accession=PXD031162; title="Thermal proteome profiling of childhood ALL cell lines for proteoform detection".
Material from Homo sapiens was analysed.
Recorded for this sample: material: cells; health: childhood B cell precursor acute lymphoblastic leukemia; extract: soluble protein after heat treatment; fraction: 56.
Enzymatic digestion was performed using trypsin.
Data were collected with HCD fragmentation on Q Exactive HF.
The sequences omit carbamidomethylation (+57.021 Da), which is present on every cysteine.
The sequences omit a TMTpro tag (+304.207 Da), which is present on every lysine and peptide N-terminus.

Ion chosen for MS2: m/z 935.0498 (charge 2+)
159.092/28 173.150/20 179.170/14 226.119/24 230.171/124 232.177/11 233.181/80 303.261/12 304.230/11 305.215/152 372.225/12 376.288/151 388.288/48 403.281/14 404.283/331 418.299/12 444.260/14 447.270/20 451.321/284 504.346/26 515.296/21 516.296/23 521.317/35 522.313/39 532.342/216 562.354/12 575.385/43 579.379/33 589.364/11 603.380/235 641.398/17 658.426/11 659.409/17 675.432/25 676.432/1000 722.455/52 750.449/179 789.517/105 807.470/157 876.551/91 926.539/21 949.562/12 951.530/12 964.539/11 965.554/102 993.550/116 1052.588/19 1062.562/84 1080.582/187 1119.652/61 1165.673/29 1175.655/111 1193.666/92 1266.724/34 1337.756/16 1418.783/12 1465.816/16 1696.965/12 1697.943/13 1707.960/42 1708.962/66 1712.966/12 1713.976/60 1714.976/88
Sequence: VQAFGWSLPQK
Assignment confidence: 0.99
Elemental formula: C76[13C]14H139N17[15N]4O21
Monoisotopic mass: 1868.0805 Da
Precursor mass error: +2.4 ppm
Intensity explained: 82%
Backbone bonds with an ion: 10 of 10
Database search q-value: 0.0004
From protein: C-Jun-amino-terminal kinase-interacting protein 4 (SPAG9, O60271)
Position in protein: 643-653
Protein's organism: Homo sapiens
Order not shown by the fragments: none
Matched peaks:
676.432	y3
404.283	b1
451.321	y1
603.380	b3
532.342	b2
1080.582	b7
750.449	b4
807.470	b5
305.215	tag ion
376.288	a1
993.550	b6
1175.655	b8-18
789.517	y4
965.554	a6
1193.666	b8
876.551	y5
1062.562	b7-18
1119.652	y7
722.455	a4
575.385	a3
1266.724	y8
579.379	y2
1165.673	a8
159.092	W immonium
504.346	a2
226.119	internal-PQ
926.539	precursor-17^2
1052.588	a7
659.409	y3-17
1465.816	y10
1337.756	y9
562.354	y2-17
1418.783	b10
658.426	y3-18